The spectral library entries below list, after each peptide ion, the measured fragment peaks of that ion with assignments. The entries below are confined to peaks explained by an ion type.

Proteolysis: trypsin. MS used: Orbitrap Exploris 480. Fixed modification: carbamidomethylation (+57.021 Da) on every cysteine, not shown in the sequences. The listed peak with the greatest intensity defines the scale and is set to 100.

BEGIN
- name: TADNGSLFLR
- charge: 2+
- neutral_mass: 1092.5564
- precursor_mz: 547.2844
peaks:
120.081	1 <imm F>
145.097	52 <a2>
159.076	1 <internal AD-CO>
173.092	22 <b2>
175.119	8 <y1>
187.071	2 <internal AD>
230.077	2 <internal DN>
261.160	1 <internal LF>
270.109	2 <b3-H2O>
271.177	2 <y2-NH3>
287.100	1 <internal DNG>
288.119	6 <b3>
288.203	5 <y2>
418.245	3 <y3-NH3>
435.271	14 <y3>
635.387	17 <y5>
692.408	40 <y6>
788.440	2 <y7-H2O>
789.425	7 <y7-NH3>
806.451	49 <y7>
903.468	5 <y8-H2O>
904.453	23 <y8-NH3>
921.477	100 <y8>
974.504	1 <y9-H2O>
975.488	7 <y9-NH3>
992.515	14 <y9>
END
Certainty: very strong

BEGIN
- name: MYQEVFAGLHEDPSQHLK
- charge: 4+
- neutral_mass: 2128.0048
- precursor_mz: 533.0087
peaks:
110.071	57 <imm H>
120.081	94 <imm F>
129.102	17 <y1-H2O>
136.076	71 <imm Y>
147.113	17 <y1>
258.109	16 <internal QE>
260.197	13 <y2>
267.117	65 <a2>
292.129	14 <internal YQ>
382.136	13 <internal HED>
397.255	13 <y3>
423.169	13 <b3>
612.346	12 <y5>
709.399	100 <y6>
824.424	21 <y7>
953.469	31 <y8>
1090.528	78 <y9>
1260.628	51 <y11>
1331.660	90 <y12>
1478.737	89 <y13>
1706.855	15 <y15>
1816.892	24 <y16-H2O>
1817.871	17 <y16-NH3>
END
Certainty: very strong

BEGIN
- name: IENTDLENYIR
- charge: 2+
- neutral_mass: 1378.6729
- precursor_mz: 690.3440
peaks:
136.076	56 <imm Y>
175.119	56 <y1>
215.139	45 <a2>
216.098	11 <internal NT>
243.134	28 <b2>
565.315	16 <y4>
694.351	34 <y5>
807.436	52 <y6>
922.461	56 <y7>
1023.514	36 <y8>
1120.533	21 <y9-NH3>
1137.553	100 <y9>
1249.573	12 <y10-NH3>
1266.597	34 <y10>
END
Certainty: very strong

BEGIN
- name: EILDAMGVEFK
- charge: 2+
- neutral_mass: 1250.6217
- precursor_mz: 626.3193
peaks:
120.081	65 <imm F>
129.102	39 <y1-H2O>
147.113	22 <y1>
215.139	100 <a2>
243.134	27 <b2>
294.181	22 <y2>
405.212	23 <y3-H2O>
423.224	19 <y3>
453.233	14 <b4-H2O>
579.314	35 <y5>
710.353	32 <y6>
781.390	50 <y7>
896.418	73 <y8>
1009.503	77 <y9>
END
Certainty: very strong

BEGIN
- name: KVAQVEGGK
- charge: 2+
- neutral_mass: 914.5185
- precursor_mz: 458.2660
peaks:
129.102	77 <y1-H2O>
130.086	6 <y1-NH3>
147.113	11 <y1>
186.124	2 <y2-H2O>
200.103	6 <internal AQ>
200.176	2 <a2>
204.135	5 <y2>
210.160	3 <b2-H2O>
211.144	3 <b2-NH3>
228.171	4 <b2>
261.156	19 <y3>
299.172	8 <internal VAQ>
372.188	7 <y4-H2O>
390.198	17 <y4>
410.238	3 <b4-NH3>
489.266	17 <y5>
526.333	2 <b5>
599.309	2 <y6-H2O>
600.298	6 <y6-NH3>
617.326	9 <y6>
670.349	2 <y7-H2O>
688.362	100 <y7>
769.417	2 <b8>
787.430	57 <y8>
END
Certainty: very strong